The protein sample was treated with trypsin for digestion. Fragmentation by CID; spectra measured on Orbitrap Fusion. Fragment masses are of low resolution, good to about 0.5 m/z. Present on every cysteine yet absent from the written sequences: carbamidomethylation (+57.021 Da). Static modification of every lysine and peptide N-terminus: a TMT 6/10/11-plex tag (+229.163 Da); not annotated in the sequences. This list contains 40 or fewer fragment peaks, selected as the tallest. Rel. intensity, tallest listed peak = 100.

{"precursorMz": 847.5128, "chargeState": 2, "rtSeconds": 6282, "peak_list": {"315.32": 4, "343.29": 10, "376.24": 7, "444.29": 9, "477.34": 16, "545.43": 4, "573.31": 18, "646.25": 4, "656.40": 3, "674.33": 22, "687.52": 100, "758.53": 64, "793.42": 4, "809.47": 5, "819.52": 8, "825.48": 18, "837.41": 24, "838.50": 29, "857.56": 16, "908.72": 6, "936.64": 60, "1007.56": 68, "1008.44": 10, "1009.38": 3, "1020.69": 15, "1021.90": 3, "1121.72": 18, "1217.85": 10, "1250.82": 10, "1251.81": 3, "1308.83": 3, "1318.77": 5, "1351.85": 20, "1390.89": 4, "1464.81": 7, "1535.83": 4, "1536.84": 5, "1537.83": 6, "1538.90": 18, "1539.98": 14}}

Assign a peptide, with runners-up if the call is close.
1. LTETYVAPITK (99%)

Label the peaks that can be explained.
315.32 is a1; 343.29 is b1; 376.24 is y1; 444.29 is b2; 477.34 is y2; 545.43 is a3; 573.31 is b3; 656.40 is b4-H2O; 674.33 is b4; 687.52 is y4; 758.53 is y5; 809.47 is a5; 819.52 is b5-H2O; 837.41 is b5; 838.50 is precursor-H2O 2+; 857.56 is y6; 936.64 is b6; 1007.56 is b7; 1008.44 is b7 13C; 1020.69 is y7; 1121.72 is y8; 1217.85 is b9; 1250.82 is y9; 1251.81 is y9 13C; 1318.77 is b10; 1351.85 is y10

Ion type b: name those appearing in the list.
b1, b2, b3, b4, b5, b6, b7, b9 and b10.

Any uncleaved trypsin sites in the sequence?
Zero.

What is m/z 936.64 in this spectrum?
The peak at m/z 936.64 is b6: the first 6 residues (LTETYV), charge 1+.

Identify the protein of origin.
Uncharacterized protein (PAPYR_7973, A0ABQ8UBK2), residues 459 to 469.